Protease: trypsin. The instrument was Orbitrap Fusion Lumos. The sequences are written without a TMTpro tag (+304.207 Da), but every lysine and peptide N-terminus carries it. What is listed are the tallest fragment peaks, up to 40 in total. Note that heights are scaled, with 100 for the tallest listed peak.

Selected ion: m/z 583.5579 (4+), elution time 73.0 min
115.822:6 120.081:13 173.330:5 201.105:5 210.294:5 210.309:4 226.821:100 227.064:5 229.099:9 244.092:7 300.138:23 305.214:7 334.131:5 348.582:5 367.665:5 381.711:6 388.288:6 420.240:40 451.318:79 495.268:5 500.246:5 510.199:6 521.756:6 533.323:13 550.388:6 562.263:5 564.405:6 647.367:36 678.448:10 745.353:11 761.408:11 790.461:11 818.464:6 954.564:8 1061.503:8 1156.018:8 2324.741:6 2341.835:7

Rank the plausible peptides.
DLNNESTPMAFENIK - high, 99%

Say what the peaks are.
immonium F at 120.081; internal PM-CO at 201.105; internal PM at 229.099; internal NE at 244.092; internal PMA at 300.138; cleaved tag at 305.214; b1 at 420.240; y1 at 451.318; b2 at 533.323; y2 at 564.405; b3 at 647.367; y3 at 678.448; b4 at 761.408; y4-NH3 at 790.461; y5 at 954.564; b7-NH3 at 1061.503

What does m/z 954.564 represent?
The annotation at m/z 954.564 is y5, which stands for the last 5 residues (FENIK), charge 1+.

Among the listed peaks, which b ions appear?
b1, b2, b3 and b4.